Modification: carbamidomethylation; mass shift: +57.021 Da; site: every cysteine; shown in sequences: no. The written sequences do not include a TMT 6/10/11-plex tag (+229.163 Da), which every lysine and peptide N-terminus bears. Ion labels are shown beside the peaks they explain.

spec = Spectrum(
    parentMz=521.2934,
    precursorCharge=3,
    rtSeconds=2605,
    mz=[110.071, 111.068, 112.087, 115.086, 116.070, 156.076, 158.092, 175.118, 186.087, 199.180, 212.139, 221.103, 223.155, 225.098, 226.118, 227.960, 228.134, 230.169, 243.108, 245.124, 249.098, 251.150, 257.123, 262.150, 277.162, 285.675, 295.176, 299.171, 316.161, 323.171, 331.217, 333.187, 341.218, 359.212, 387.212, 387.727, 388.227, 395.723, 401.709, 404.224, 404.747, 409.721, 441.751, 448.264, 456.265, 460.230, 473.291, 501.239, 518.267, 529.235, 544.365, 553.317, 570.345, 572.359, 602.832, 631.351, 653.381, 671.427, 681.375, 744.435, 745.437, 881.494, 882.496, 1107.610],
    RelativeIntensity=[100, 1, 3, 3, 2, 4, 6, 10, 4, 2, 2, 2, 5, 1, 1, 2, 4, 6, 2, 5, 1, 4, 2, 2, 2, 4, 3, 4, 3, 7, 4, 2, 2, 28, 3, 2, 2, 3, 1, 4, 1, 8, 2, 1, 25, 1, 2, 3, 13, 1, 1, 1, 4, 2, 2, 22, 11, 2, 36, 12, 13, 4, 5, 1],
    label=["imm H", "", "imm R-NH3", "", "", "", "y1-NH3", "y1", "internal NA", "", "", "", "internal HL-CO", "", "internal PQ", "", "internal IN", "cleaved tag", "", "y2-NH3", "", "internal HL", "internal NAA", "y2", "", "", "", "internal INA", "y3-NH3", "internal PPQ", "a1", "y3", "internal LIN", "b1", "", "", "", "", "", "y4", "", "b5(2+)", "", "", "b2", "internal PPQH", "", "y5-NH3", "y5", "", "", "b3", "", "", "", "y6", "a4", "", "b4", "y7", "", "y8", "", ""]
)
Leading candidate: EPPQHLINAASR, confident
Mods: only the fixed ones | Monoisotopic mass: 1560.8575 Da | Precursor error: +0.5 ppm | Backbone bonds with an ion: 11 of 11 | Source protein: Rhea, isoform B (rhea, Q9VSL8) | Taxon: Drosophila melanogaster

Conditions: The biological material was derived from Drosophila melanogaster. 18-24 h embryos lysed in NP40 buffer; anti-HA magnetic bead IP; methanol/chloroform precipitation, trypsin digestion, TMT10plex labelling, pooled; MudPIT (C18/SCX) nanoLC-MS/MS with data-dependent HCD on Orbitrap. Conditions of this sample: material: embryos; time: 18-24 h after egg laying; extract: anti-HA immunoprecipitation; mixed conditions: BRWD3-HA IP and Oregon-R control IP, 3 replicates each. The peptides come from proteins digested with trypsin. The fragmentation method was HCD, and the measurements were made on Orbitrap Fusion.